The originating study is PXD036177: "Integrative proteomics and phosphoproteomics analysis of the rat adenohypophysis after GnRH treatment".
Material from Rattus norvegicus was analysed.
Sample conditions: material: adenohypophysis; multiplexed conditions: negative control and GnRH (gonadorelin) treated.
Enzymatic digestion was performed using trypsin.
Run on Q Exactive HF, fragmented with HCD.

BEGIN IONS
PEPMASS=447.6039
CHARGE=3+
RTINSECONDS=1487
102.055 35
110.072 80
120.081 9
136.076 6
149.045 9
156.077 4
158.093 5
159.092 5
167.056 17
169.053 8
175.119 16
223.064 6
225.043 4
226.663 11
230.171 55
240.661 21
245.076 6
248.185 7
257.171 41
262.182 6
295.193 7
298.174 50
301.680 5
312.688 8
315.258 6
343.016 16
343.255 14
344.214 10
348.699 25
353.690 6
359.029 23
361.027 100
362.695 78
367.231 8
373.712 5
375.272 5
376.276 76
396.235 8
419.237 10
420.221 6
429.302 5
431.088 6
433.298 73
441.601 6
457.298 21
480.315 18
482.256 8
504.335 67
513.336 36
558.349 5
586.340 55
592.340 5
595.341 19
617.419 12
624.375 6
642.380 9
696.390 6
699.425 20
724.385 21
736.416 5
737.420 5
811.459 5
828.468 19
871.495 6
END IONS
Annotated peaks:
110.072  H immonium
376.276  y1
230.171  whole tag
586.340  b3
257.171  y2^2
513.336  y2
102.055  E immonium
457.298  b2
699.425  b4
828.468  b5
344.214  b1
642.380  y3
312.688  y3-H2O^2
441.601  precursor-H2O^3
429.302  a2
558.349  a3
Top candidate: [+229.1629]-NLELEHK[+229.1629] (confident, 99%)
Mods: a TMT 6/10/11-plex tag on the N-terminus and a TMT 6/10/11-plex tag on K7
Calculated monoisotopic mass: 1339.7865 Da
Precursor error: +2.5 ppm
Explained intensity: 38%
Protein: Coiled-coil domain containing 88C (Ccdc88c, A0A8I5ZTX2)
Protein positions: 1204-1210
Protein's organism: Rattus norvegicus